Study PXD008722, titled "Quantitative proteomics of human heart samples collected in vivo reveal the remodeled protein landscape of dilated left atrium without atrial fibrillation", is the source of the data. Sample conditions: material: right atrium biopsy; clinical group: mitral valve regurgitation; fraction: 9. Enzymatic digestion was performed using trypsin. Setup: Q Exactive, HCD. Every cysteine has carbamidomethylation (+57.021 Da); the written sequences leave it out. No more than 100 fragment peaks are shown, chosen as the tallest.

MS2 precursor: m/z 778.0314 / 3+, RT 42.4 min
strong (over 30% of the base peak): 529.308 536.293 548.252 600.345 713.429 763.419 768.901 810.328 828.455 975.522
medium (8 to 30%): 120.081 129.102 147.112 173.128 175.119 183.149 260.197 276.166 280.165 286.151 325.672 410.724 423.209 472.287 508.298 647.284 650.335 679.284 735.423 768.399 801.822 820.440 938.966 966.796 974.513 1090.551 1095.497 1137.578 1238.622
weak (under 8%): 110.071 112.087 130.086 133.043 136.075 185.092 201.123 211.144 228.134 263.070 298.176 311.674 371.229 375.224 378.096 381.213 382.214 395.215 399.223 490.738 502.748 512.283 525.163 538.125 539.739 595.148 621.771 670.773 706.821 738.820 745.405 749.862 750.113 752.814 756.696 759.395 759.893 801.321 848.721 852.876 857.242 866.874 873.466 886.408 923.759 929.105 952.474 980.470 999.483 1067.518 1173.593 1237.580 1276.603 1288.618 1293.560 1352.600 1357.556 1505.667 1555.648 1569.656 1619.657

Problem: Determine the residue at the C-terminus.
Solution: Arginine (R)

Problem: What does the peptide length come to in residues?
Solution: Residue count: 20.

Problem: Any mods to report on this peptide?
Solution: Yep: oxidation on M10.

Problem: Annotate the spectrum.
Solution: Imm-H at 110.071, Imm-R-NH3 at 112.087, Imm-F at 120.081, Imm-C(cam) at 133.043, internal SI-CO at 173.128, y1 at 175.119, internal PS at 185.092, internal SI at 201.123, y4-NH3++ at 228.134, internal DM(ox) at 263.070, internal PSI-H2O at 280.165, b2 at 286.151, internal PSI at 298.176, b5++ at 325.672, internal DM(ox)D at 378.096, b6++ at 382.214, a3 at 395.215, b7++ at 410.724, b3 at 423.209, y4 at 472.287, b8++ at 490.738, a4 at 508.298, y5-NH3 at 512.283, internal DM(ox)DF at 525.163, y5 at 529.308, b4 at 536.293, internal CDM(ox)D at 538.125, b9-NH3++ at 539.739, b9++ at 548.252, y6 at 600.345, b10++ at 621.771, b5 at 650.335, b11-NH3++ at 670.773, b11++ at 679.284, y7 at 713.429, a6 at 735.423, b6-H2O at 745.405, b12++ at 752.814, precursor-CH4SO+++ at 756.696, b6 at 763.419, b13-H2O++ at 801.321, b13-NH3++ at 801.822, b13++ at 810.328, b7 at 820.440, y8 at 828.455, b14++ at 866.874, a8 at 952.474, y9 at 975.522, b8 at 980.470, y10 at 1090.551, b9 at 1095.497, y11-CH4SO at 1173.593, y11 at 1237.580, y12-CH4SO at 1288.618, b11-CH4SO at 1293.560, y12 at 1352.600, b11 at 1357.556, y14-CH4SO at 1505.667, b13-CH4SO at 1555.648, y14 at 1569.656, b13 at 1619.657

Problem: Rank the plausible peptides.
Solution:
- REHINLGCDM(ox)DFDIAGPSIR (almost certain, 99%)

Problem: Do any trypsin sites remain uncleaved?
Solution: Cleavage did not occur after R1; the total is 1.